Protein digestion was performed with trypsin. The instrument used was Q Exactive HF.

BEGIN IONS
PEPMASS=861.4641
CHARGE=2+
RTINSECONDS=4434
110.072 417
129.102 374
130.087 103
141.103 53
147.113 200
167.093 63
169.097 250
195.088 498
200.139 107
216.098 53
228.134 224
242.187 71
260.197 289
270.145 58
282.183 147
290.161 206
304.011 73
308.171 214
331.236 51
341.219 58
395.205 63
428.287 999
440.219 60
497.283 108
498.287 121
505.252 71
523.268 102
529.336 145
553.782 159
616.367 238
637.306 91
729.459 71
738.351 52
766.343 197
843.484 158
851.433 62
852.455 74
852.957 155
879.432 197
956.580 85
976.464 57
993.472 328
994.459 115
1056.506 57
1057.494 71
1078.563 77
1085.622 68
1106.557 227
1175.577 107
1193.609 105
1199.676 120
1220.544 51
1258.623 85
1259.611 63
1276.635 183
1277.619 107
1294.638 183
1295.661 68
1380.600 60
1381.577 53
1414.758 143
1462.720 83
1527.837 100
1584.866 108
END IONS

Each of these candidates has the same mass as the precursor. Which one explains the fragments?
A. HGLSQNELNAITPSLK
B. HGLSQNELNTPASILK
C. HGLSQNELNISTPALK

C. The matched b and y ions number 20 for A, 20 for B and 28 for C.

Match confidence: near certain
Explained peaks: 147.113 [y1] | 260.197 [y2] | 331.236 [y3] | 428.287 [y4] | 529.336 [y5] | 616.367 [y6] | 729.459 [y7] | 843.484 [y8] | 956.580 [y9] | 1085.622 [y10] | 1199.676 [y11] | 1414.758 [y13] | 1527.837 [y14] | 1584.866 [y15] | 195.088 [b2] | 308.171 [b3] | 395.205 [b4] | 523.268 [b5] | 637.306 [b6] | 766.343 [b7] | 879.432 [b8] | 440.219 [b8 2+] | 993.472 [b9] | 1106.557 [b10] | 553.782 [b10 2+] | 1193.609 [b11] | 1294.638 [b12] | 1462.720 [b14] | 129.102 [y1-H2O] | 130.087 [y1-NH3] | 242.187 [y2-H2O] | 290.161 [b3-H2O] | 505.252 [b5-H2O] | 1175.577 [b11-H2O] | 1276.635 [b12-H2O] | 1277.619 [b12-NH3] | 167.093 [a2] | 738.351 [a7] | 851.433 [a8] | 1078.563 [a10] | 852.455 [precursor-H2O 2+] | 852.957 [precursor-NH3 2+] | 141.103 [internal-PA-CO] | 169.097 [internal-PA] | 200.139 [internal-LN-CO] | 216.098 [internal-SQ] | 228.134 [internal-LN] | 270.145 [internal-TPA] | 282.183 [internal-PAL] | 341.219 [internal-LNI] | 110.072 [Imm-H]